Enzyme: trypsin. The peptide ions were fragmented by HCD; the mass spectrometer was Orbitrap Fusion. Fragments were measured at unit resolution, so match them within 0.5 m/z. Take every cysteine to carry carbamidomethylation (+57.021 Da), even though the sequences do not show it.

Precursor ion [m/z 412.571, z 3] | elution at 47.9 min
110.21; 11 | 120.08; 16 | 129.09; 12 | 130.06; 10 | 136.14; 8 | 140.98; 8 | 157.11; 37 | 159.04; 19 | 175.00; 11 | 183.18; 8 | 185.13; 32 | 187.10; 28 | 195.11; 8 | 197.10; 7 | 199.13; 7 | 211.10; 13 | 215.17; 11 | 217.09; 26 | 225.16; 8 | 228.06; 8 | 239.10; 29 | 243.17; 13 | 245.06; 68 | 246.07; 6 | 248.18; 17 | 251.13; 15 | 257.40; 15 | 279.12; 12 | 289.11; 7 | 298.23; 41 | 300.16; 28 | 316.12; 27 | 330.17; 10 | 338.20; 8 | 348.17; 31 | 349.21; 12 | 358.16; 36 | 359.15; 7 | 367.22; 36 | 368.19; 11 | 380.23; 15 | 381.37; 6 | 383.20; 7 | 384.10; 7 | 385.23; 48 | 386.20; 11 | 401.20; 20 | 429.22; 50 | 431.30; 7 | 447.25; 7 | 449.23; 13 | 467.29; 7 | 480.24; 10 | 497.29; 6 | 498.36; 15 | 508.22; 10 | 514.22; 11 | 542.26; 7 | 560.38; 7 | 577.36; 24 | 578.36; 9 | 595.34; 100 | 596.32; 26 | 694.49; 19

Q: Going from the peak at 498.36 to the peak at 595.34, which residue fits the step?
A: They sit 96.98 apart, and that matches proline (P) (residue mass 97.05).

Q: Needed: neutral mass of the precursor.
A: 1234.691 Da, from (m/z − 1.00728) × 3.

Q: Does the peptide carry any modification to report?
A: None.

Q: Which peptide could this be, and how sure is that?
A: LADEIVPIHTK - 0.99

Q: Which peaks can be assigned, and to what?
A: [(110.21, "immonium H"), (129.09, "y1-H2O"), (157.11, "a2"), (185.13, "b2"), (248.18, "y2"), (298.23, "y5(2+)"), (300.16, "b3"), (348.17, "y6(2+)"), (367.22, "y3-H2O"), (385.23, "y3"), (386.20, "y3+i"), (401.20, "a4"), (429.22, "b4"), (498.36, "y4"), (542.26, "b5"), (595.34, "y5"), (596.32, "y5+i"), (694.49, "y6")]

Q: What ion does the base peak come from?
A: mz=595.34; ion=y5; description=the last 5 residues (PIHTK), charge 1+

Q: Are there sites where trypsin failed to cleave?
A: There are none.